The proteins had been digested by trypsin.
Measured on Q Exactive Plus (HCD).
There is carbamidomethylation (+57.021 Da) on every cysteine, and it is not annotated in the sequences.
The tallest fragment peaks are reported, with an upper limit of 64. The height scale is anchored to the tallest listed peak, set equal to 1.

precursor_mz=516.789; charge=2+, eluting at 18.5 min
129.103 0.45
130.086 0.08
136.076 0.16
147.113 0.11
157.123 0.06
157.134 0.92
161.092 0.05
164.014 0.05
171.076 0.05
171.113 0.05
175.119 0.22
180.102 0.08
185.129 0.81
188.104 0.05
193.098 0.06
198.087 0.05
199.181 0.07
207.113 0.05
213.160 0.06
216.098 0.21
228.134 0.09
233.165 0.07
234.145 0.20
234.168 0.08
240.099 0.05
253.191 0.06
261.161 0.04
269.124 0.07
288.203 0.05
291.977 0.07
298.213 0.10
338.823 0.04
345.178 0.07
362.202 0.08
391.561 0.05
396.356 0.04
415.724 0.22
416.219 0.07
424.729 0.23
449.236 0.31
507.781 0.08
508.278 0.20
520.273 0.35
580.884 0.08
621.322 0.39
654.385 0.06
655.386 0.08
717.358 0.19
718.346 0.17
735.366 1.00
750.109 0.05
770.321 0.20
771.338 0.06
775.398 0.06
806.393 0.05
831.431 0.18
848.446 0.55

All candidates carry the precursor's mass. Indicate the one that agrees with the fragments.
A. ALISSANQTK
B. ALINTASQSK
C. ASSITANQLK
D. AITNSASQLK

The answer is B. Series b and y, matched ions: 6 for A, 11 for B, 1 for C and 4 for D.

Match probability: 99%
Fragment assignments: y1 (147.11), y2 (234.15), y3 (362.20), y4 (449.24), y5 (520.27), y6 (621.32), y7 (735.37), y8 (848.45), y8^2 (424.73), b2 (185.13), b3 (298.21), y1-H2O (129.10), y1-NH3 (130.09), y3-NH3 (345.18), y7-H2O (717.36), y7-NH3 (718.35), y8-NH3 (831.43), y8-H2O^2 (415.72), y8-NH3^2 (416.22), a2 (157.13), p-H2O^2 (507.78), p-NH3^2 (508.28), NT-CO internal (188.10), NT-H2O internal (198.09), NT internal (216.10), IN internal (228.13)